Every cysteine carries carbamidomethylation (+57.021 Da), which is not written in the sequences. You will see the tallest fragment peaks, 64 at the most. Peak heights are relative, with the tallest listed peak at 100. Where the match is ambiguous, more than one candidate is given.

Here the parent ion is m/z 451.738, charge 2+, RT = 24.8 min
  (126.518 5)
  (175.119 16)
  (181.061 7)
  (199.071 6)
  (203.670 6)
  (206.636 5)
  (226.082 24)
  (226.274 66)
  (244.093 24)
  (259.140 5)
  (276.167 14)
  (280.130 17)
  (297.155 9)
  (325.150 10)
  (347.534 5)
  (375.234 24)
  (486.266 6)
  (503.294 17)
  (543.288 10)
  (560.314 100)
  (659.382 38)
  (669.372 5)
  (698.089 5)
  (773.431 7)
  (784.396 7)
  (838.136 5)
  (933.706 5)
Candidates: {"ENVGQVTR": 0.99}
Calculated monoisotopic mass: 901.4617 Da
Bond coverage: 7 of 7
Taxon: Chlamydomonas reinhardtii
Neutral mass: 901.461 Da
Order not shown by the fragments: none
Assigned peaks: y1 at 175.119, y2 at 276.167, y3 at 375.234, y4 at 503.294, y5 at 560.314, y6 at 659.382, y7 at 773.431, b2 at 244.093, y2-NH3 at 259.140, y4-NH3 at 486.266, y5-NH3 at 543.288, b2-H2O at 226.082, b3-H2O at 325.150

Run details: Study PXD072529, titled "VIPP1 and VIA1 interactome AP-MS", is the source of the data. Species listed for the study: Synechocystis sp. PCC 6803 and Chlamydomonas reinhardtii. Experimental condition: extract: co-immunoprecipitation eluate, in-gel trypsin digest. Digestion protease: trypsin. Method used for fragmentation: HCD.